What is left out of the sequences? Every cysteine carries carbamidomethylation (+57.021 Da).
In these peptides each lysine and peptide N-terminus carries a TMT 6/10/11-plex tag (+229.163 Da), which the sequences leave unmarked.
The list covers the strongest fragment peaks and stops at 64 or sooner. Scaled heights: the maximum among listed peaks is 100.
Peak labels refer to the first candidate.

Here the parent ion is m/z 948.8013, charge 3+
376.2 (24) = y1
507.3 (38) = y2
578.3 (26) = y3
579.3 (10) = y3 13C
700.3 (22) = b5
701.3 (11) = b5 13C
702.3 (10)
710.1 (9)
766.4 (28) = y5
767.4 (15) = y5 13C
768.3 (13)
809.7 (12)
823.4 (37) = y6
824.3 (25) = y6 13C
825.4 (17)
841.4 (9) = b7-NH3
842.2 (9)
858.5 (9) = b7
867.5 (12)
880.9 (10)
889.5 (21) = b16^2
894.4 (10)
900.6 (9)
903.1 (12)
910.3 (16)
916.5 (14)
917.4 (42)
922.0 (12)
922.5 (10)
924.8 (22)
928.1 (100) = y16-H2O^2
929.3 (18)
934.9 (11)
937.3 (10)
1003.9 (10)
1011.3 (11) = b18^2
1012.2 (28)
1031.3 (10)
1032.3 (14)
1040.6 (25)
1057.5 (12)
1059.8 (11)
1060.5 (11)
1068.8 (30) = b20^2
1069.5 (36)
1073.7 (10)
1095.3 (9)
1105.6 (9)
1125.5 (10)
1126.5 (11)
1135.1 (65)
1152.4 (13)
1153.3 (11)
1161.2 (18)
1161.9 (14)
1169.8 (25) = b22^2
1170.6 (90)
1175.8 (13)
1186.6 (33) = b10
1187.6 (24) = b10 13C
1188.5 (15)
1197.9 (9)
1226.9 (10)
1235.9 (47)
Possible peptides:
- N[Deamidated]GQAVGTNTIGSSEACMLGGMAMK: 80%
- NGQ[Deamidated]AVGTNTIGSSEACMLGGMAMK: 5%
The peaks do not settle the modification site.

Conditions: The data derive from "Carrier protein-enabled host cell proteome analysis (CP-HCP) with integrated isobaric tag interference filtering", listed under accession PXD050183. Sample source (organism): Escherichia coli. Sample conditions: strain: DH5-alpha; material: cell lysate digest; medium: LB broth. Enzyme: trypsin. Instrument: Orbitrap Fusion; fragmentation: CID. Fragments were measured at unit resolution, so match them within 0.5 m/z.